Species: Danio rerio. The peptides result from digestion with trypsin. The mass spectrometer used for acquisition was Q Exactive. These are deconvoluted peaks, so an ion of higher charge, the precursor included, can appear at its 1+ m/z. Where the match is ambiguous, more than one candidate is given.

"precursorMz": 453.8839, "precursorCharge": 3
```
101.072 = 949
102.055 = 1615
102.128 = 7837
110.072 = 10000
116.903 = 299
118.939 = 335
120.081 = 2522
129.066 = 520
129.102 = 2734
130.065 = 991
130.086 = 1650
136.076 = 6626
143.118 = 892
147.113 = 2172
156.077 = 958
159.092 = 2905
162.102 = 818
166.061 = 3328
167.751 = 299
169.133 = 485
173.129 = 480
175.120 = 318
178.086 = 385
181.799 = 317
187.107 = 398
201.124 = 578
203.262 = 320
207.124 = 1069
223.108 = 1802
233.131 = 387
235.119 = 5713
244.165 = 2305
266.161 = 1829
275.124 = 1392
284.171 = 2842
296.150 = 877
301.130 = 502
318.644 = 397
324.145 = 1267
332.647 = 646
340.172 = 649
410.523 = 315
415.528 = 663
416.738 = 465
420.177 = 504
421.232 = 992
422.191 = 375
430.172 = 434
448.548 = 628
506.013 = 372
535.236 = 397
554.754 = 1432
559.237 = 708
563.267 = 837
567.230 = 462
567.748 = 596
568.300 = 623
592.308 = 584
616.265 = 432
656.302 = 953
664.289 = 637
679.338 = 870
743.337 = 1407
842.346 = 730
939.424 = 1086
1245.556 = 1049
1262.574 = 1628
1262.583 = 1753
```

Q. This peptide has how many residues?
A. Residue count: 10.

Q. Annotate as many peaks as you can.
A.
m/z 101.072: immonium Q
m/z 102.055: immonium E
m/z 110.072: immonium H
m/z 120.081: immonium F
m/z 129.102: y1-H2O
m/z 130.086: y1-NH3
m/z 147.113: y1
m/z 159.092: immonium W
m/z 207.124: a2
m/z 235.119: b2
m/z 266.161: y2-H2O
m/z 275.124: internal-HH
m/z 284.171: y2
m/z 296.150: internal-HW-CO
m/z 301.130: internal-WN
m/z 324.145: internal-HW
m/z 332.647: b5^2
m/z 340.172: y5-NH3^2
m/z 421.232: y3
m/z 422.191: internal-FHH
m/z 430.172: internal-WNE
m/z 535.236: b4
m/z 554.754: y8-NH3^2
m/z 563.267: y8^2
m/z 567.230: internal-HWNE
m/z 568.300: y4
m/z 664.289: b5
m/z 679.338: y5-NH3
m/z 939.424: b7
m/z 1245.556: y9-NH3
m/z 1262.583: y9

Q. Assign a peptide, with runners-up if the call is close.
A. PHWNEQFHHK
Chance of being right: 99%
Lower-ranked matches: n/a

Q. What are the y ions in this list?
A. y1, y2, y3, y4, y8 and y9.

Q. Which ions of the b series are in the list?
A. b2, b4, b5 and b7.